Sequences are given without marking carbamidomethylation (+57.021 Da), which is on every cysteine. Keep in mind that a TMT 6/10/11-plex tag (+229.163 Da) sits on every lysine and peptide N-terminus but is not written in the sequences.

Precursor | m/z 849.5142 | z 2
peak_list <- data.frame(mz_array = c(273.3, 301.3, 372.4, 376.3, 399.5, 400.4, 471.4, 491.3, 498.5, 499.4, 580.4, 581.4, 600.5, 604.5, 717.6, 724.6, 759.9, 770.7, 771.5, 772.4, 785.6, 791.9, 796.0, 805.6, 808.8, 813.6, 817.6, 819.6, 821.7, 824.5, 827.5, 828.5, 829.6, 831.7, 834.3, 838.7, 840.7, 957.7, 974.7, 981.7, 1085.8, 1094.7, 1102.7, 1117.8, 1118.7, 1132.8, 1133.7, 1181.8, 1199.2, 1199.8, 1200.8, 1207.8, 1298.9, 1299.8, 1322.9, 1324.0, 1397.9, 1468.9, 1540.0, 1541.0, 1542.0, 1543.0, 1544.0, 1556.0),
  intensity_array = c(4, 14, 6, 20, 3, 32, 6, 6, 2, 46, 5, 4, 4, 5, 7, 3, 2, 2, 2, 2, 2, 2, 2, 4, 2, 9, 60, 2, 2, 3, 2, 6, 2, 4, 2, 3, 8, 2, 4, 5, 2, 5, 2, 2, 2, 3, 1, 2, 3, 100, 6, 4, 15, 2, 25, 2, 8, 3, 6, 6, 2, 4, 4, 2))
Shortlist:
1) AVVPQQELLDK | 99%
Modified residues: only the fixed ones; Calculated monoisotopic mass: 1697.0129 Da; Explained intensity: 69%; Cleavages seen: 8 of 10; From protein: Zinc finger MYM-type protein 6 (ZMYM6, O95789); Taxon: Homo sapiens; Measured neutral mass: 1697.014 Da
Annotation: 1199.8 is y8, 499.4 is b3, 400.4 is b2, 1322.9 is b10, 376.3 is y1, 1298.9 is y9, 301.3 is b1, 1397.9 is y10, 840.7 is prec-H2O 2+, 717.6 is y4, 828.5 is y5-H2O, 1200.8 is y8 M+1, 491.3 is y2, 372.4 is a2, 471.4 is a3, 604.5 is y3, 1094.7 is b8, 981.7 is b7, 974.7 is y6, 600.5 is y8 2+, 1207.8 is b9, 273.3 is a1, 724.6 is b5, 824.5 is a6, 1181.8 is y8-H2O, 1085.8 is y7-NH3, 1324.0 is b10 M+1, 957.7 is y6-NH3, 1299.8 is y9 M+1

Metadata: The sample material stems from Homo sapiens. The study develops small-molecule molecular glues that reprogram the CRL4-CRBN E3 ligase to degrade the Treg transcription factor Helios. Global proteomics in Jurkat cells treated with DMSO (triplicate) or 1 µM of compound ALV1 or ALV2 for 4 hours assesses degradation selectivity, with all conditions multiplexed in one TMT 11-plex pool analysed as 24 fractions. Experimental condition: run type: fraction series; strain: Jurkat; material: cells; health: T-cell acute lymphoblastic leukemia cell line; time: 4 hours; tmt channels: vehicle (DMSO) x3, ALV1 1 µM, ALV2 1 µM; fraction: 20. Proteolytic enzyme: trypsin. Acquired on Orbitrap Fusion Lumos with CID. Fragment tolerance: 0.5 m/z.